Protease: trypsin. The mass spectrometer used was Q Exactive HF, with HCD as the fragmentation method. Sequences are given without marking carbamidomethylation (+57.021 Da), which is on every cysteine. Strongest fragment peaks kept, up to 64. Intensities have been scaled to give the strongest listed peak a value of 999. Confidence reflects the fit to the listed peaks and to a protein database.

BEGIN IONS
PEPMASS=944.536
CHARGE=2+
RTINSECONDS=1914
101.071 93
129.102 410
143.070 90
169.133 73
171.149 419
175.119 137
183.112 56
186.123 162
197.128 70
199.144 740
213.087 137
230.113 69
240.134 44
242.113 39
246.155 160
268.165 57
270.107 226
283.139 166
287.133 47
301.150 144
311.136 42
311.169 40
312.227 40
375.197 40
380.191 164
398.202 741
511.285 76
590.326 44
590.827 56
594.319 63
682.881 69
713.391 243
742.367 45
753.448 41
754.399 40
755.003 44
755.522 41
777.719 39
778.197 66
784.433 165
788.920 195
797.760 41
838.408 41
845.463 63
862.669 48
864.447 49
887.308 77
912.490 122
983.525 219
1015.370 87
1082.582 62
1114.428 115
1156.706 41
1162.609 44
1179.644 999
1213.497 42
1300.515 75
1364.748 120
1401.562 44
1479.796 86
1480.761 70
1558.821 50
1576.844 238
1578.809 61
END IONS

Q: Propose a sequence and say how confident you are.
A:
1) VVLPN[Deamidated]GKPVAQAPLQEAR (0.99)

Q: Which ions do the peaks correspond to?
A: 175.119 = y1 +R, 246.155 = y2 +A, 375.197 = y3 +E, 713.391 = y6 +PLQ, 784.433 = y7 +A, 912.490 = y8 +Q, 983.525 = y9 +A, 1082.582 = y10 +V, 1179.644 = y11 +P, 590.326 = y11++, 1364.748 = y13 +GK, 682.881 = y13++, 1479.796 = y14 +N[Deamidated], 1576.844 = y15 +P, 788.920 = y15++, 845.463 = y16++ +L, 199.144 = b2 +VV, 312.227 = b3 +L, 1162.609 = y11-NH3, 1558.821 = y15-H2O, 171.149 = a2, 169.133 = int. PV-CO, 186.123 = int. GK, 197.128 = int. PV, 213.087 = int. PN[Deamidated], 268.165 = int. PVA, 270.107 = int. PN[Deamidated]G, 301.150 = int. N[Deamidated]GK, 398.202 = int. PN[Deamidated]GK, 594.319 = int. PN[Deamidated]GKPV, 101.071 = imm Q, 590.827 = y11++ 13C

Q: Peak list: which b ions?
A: b2 and b3.